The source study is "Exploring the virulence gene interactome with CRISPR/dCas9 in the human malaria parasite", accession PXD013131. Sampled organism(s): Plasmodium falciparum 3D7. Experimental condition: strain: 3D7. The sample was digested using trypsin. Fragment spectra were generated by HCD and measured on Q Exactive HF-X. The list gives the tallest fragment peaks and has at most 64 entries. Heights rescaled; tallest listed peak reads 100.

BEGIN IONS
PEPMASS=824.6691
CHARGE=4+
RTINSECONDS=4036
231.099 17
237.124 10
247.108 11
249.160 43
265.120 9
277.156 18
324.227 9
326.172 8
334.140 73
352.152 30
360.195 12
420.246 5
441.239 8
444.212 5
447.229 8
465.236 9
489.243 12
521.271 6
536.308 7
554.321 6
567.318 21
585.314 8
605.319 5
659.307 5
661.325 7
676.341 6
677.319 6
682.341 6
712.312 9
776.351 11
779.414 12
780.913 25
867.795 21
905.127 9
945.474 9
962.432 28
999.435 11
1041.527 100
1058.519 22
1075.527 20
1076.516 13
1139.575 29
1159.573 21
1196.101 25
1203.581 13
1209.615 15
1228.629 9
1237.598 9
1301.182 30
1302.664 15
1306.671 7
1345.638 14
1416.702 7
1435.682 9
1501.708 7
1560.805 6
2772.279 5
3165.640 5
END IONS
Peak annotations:
- int(TE), 231.099
- int(TY-CO), 237.124
- int(TY-H2O), 247.108
- int(YL-CO), 249.160
- int(TY), 265.120
- int(YL), 277.156
- int(PIL), 324.227
- b3-H2O, 334.140
- b3, 352.152
- int(PVY), 360.195
- y4, 420.246
- b4-H2O, 447.229
- b4, 465.236
- y9^2+, 521.271
- int(PILTE), 554.321
- y5, 567.318
- y10^2+, 585.314
- b6-H2O, 677.319
- y6, 682.341
- y22^3+, 867.795
- y9, 1041.527
- y19^2+, 1139.575
- y20^2+, 1196.101
- y22^2+, 1301.182
- y11, 1306.671
Shortlist:
1. STYLTEPILTEEHFNLTHKPVYDFSSVK, probability 90%
PTMs: none
Monoisotopic mass: 3294.6449 Da
Bond coverage: 11 of 27
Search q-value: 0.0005
Source protein: High molecular weight rhoptry protein 2 (RhopH2, C0H571)
Protein positions: 1295-1322
Protein's organism: Plasmodium falciparum
Precursor neutral mass: 3294.647 Da
Order taken from the database: S1-Y3, T5-E6, P7-I8, T10-T17, P20-Y22, S25-K28